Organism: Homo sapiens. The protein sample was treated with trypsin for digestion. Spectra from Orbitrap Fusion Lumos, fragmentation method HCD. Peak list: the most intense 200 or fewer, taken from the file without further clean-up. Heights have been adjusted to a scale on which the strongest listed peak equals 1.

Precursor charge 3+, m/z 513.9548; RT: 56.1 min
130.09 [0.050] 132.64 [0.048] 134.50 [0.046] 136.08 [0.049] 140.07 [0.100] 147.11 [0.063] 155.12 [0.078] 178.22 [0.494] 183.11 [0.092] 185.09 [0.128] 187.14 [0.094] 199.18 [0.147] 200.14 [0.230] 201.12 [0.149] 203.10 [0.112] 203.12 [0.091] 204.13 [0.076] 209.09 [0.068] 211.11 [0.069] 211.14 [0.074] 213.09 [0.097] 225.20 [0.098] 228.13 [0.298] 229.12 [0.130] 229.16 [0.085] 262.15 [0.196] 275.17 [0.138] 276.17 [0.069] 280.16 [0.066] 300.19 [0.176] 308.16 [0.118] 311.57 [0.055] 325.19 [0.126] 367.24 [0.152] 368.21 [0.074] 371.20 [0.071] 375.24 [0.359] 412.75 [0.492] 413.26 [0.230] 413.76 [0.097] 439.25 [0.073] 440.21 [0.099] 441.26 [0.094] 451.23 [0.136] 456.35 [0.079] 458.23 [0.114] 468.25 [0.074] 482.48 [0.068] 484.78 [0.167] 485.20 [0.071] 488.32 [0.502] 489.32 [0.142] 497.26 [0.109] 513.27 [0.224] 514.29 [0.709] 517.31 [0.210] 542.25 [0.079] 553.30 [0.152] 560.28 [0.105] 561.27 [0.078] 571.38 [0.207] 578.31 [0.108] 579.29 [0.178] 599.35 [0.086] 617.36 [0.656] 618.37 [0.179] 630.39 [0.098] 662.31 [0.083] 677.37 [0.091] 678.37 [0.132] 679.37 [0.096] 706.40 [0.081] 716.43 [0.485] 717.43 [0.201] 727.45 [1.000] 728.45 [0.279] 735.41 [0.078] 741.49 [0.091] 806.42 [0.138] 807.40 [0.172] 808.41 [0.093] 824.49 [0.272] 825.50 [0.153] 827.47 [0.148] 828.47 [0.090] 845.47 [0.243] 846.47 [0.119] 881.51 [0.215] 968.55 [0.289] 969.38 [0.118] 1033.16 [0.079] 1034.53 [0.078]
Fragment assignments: 262.15 [y2 +SR]; 375.24 [y3 +L]; 488.32 [y4 +L]; 617.36 [y5 +E]; 716.43 [y6 +V]; 845.47 [y7 +E]; 706.40 [y11++]; 599.35 [y5-H2O]; 827.47 [y7-H2O]; 209.09 [b2-NH3]; 451.23 [b3-NH3]; 578.31 [b4-H2O]; 579.29 [b4-NH3]; 677.37 [b5-H2O]; 806.42 [b6-H2O]; 807.40 [b6-NH3]; 1034.53 [b8-H2O]; 489.32 [y4 isotope]; 618.37 [y5 isotope]; 717.43 [y6 isotope]; 828.47 [y7-H2O isotope]; 846.47 [y7 isotope]
Leading candidate: QPK[GG]QVEVELLSR
Match probability: 99%
Next best: none close
Molecular formula: C66H114N20O22; Monoisotopic mass: 1538.8417 Da; Cleavages seen: 7 of 11; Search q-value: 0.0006; Organism: Homo sapiens; Precursor neutral mass: 1538.843 Da; Order not shown by the fragments: P2-V5, S11-R12